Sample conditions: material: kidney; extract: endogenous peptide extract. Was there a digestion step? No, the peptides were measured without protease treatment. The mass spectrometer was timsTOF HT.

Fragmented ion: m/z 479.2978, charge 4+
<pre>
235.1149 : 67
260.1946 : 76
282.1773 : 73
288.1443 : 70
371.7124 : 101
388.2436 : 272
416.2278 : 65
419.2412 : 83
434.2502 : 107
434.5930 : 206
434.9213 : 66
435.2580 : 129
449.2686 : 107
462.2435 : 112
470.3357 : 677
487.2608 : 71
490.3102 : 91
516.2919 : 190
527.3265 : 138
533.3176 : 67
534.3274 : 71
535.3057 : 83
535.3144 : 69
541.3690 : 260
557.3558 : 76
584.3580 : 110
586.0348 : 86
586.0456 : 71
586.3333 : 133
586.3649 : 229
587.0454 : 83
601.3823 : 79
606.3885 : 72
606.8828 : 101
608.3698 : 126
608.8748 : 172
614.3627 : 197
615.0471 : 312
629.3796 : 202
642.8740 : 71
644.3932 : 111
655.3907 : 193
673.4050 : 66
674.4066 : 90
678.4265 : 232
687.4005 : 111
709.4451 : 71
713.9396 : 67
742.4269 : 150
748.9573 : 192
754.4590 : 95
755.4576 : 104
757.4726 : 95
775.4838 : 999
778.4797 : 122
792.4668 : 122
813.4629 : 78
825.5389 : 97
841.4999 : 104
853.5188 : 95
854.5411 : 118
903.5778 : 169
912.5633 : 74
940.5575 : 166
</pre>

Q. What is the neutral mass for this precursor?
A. 1913.162 Da, which is the difference m/z − 1.00728 multiplied by 4.

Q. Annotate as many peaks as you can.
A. y_2 +IK (260.1946), y_4 +PL (470.3357), y_5 +A (541.3690), y_6 +H (678.4265), y_7 +P (775.4838), y_7++ (388.2436), y_8 +K (903.5778), y_16+++ (586.0348), y_17+++ +S (615.0471), b_5 (487.2608), b_6 +V (586.3333), b_8 +VQ (813.4629), b_13++ (687.4005), y_11-NH3++ (606.8828), internal HAPL (419.2412), internal KPHA (434.2502), internal PHAPL (516.2919), internal PHAPLI (629.3796)

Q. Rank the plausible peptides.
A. ASATRVVQVVKPHAPLIK
Match confidence: high

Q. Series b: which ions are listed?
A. b5, b6, b8 and b13.

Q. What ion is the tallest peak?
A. m/z 775.4838 is y_7: the last 7 residues (PHAPLIK), charge 1+.

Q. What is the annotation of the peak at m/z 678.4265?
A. m/z 678.4265 is labelled y_6, which refers to the last 6 residues (HAPLIK), charge 1+.

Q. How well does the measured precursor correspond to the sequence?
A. Since the calculated m/z is 479.2966, the error works out to +2.4 ppm.